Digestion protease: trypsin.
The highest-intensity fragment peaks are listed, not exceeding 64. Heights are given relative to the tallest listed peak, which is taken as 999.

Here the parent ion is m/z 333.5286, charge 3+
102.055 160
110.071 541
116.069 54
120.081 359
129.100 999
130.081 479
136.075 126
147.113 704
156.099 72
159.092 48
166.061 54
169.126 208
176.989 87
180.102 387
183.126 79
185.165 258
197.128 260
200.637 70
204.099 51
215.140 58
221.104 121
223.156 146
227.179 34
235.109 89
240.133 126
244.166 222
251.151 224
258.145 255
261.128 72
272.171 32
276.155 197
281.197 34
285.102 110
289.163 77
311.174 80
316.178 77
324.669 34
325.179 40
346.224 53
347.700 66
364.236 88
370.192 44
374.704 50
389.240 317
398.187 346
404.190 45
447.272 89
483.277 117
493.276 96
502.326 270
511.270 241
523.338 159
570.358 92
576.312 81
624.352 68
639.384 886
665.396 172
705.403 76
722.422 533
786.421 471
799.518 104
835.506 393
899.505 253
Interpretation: VLM[+15.9949]HIIEK
Est. probability: 0.99
Modifications: oxidation on M3
Chemical formula: C45H79N11O12S
Mass error: +0.9 ppm
Precursor neutral mass: 997.564 Da
Peptide ends: one end was not made by the enzyme
Order not shown by the fragments: none
Explained peaks:
147.113  y1
276.155  y2
389.240  y3
502.326  y4
639.384  y5
786.421  y6
899.505  y7
258.145  y2-H2O
722.422  y6-CH4SO
835.506  y7-CH4SO
185.165  a2
364.236  int. HII
398.187  int. LM[+15.9949]H
493.276  int. HIIE
511.270  int. LM[+15.9949]HI
102.055  E immonium
110.071  H immonium